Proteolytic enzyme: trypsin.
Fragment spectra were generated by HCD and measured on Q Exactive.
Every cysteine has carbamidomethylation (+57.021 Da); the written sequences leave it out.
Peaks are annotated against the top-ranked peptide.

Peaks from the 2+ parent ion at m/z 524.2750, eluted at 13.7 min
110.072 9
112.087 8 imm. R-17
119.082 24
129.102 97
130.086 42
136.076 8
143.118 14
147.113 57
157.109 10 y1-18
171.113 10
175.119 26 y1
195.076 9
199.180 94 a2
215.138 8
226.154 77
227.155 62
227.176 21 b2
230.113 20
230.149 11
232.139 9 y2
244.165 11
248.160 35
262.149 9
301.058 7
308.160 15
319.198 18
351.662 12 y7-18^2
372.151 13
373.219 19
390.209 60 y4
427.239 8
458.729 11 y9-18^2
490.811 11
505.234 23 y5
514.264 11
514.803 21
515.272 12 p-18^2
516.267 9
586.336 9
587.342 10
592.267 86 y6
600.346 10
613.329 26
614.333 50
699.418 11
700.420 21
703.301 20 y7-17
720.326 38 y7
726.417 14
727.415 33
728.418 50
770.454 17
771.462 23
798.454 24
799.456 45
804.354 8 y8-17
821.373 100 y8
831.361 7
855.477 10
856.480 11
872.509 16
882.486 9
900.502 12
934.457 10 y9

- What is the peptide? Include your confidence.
  LLTQSDGTGR
Conf.: very strong, 99%

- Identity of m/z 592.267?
  The identity of the m/z 592.267 peak is y6: the last 6 residues (SDGTGR), charge 1+.

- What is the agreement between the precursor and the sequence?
  The computed m/z is 524.2751; the error is therefore -0.2 ppm.